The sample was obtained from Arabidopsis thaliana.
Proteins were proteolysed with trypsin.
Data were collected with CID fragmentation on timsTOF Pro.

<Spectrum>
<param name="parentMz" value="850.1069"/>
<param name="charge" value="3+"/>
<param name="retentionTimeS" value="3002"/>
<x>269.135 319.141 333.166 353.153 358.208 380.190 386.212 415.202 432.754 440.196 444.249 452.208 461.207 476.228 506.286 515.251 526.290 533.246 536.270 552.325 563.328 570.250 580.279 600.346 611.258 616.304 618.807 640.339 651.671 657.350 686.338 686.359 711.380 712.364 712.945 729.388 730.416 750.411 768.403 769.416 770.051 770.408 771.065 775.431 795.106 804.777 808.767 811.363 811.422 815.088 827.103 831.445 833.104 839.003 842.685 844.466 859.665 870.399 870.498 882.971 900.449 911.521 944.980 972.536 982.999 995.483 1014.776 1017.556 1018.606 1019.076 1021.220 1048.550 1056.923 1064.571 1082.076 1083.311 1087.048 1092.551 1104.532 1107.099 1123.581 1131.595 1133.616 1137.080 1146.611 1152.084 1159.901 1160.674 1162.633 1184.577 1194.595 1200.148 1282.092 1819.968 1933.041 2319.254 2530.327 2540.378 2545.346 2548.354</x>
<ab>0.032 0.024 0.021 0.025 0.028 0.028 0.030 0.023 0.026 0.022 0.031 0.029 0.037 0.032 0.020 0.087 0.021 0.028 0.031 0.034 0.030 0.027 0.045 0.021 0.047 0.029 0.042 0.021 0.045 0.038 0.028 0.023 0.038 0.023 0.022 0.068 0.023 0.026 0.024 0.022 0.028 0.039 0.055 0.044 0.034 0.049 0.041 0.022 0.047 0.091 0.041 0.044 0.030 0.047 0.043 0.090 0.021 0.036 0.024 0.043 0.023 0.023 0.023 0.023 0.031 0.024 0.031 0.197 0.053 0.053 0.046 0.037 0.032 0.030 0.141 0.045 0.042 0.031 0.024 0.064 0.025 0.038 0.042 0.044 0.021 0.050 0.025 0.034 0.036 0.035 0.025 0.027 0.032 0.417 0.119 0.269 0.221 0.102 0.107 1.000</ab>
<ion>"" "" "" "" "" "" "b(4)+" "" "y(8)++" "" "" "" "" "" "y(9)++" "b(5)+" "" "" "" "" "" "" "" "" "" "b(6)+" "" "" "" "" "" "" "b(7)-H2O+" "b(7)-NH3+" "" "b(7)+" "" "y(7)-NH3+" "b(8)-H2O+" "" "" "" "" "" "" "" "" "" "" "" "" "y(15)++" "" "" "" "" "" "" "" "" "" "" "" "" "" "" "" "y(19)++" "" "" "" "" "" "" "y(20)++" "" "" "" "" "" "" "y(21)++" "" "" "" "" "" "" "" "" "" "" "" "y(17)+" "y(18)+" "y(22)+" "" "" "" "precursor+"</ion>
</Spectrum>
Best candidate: TQGVETLGTIYSSSLFPNRAPPGR
How sure: probable
Not ruled out: -
Formula: C112H178N32O36; Calculated monoisotopic mass: 2547.3082 Da; Mass error: -3.6 ppm; Share of listed intensity explained: 45%; Backbone bonds with an ion: 9 of 23; Measured neutral mass: 2547.299 Da